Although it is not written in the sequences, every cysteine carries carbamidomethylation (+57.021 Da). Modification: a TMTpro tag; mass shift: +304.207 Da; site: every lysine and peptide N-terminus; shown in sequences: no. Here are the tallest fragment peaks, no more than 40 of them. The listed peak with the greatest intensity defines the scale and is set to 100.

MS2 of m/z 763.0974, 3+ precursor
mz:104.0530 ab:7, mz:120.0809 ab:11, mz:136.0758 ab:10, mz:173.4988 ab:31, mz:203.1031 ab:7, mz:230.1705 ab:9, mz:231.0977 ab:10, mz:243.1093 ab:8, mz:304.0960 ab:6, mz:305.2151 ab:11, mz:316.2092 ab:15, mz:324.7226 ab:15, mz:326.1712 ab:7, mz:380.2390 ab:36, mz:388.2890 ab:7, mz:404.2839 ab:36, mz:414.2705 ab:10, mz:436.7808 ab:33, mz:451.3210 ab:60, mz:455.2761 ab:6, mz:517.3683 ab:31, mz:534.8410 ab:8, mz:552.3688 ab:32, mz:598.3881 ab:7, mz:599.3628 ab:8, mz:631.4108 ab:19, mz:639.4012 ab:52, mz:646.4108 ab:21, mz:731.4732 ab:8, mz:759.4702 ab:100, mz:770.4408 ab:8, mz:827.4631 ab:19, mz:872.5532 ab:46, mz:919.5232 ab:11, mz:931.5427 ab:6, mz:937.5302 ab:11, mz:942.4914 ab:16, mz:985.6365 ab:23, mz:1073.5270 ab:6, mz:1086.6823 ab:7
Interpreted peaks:
- 451.32: y1+
- 646.41: b3+
- 136.08: immonium Y
- 305.22: cleaved tag
Leading candidate: LLDYVATVEDEAAAAK
Match confidence: toss-up
Observed mass: 2286.270 Da
Probable co-eluting peptide: VINQILTEMDGMSTK [z=3] - b2+ 517.37, y2+ 552.37, b3+ 631.41, y3+ 639.40, b4+ 759.47, y4+ 770.44, y5+ 827.46, b5+ 872.55, y6+ 942.49, b6+ 985.64, y7+ 1073.53, b7+ 1086.68

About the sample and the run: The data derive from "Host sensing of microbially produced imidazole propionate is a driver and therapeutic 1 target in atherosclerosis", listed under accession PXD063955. The analysed material came from Mus musculus. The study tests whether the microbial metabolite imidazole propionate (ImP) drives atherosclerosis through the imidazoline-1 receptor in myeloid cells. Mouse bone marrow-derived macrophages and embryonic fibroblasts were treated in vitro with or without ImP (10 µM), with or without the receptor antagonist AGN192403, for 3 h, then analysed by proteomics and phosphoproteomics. The protease used was trypsin. Acquisition details: instrument Orbitrap Fusion, fragmentation HCD.